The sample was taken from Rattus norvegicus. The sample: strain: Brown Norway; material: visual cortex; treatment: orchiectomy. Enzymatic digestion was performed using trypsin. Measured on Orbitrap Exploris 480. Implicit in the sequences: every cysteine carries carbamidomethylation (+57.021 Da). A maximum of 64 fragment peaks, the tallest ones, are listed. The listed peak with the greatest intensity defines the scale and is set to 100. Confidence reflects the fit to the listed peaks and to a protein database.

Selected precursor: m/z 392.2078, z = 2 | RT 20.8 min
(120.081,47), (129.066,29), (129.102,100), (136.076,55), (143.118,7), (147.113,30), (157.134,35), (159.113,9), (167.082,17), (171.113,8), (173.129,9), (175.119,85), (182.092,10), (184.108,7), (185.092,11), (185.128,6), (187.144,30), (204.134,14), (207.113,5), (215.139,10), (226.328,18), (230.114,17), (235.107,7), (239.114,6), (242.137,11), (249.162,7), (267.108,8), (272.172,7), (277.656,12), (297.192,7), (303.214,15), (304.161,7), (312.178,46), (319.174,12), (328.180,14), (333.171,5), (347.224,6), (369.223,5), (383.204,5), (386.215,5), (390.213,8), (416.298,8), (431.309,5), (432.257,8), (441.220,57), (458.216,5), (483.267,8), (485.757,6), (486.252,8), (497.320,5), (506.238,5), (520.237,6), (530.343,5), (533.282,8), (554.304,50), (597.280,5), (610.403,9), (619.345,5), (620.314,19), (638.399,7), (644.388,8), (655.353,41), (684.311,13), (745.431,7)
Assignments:
175.119	y1
441.220	y3
554.304	y4
312.178	y2
655.353	y5
129.066	b2
230.114	b3
328.180	y5^2
319.174	y5-18^2
277.656	y4^2
383.204	precursor-18^2
Proposed sequence: GATLQ(deam)HR
How sure: 98%
Runners-up: none
Modified residues: deamidation on Q5
Precursor error: -3.1 ppm
Matched intensity: 35%
Backbone bonds with an ion: 5 of 6
Residues the ladder does not order: G1-A2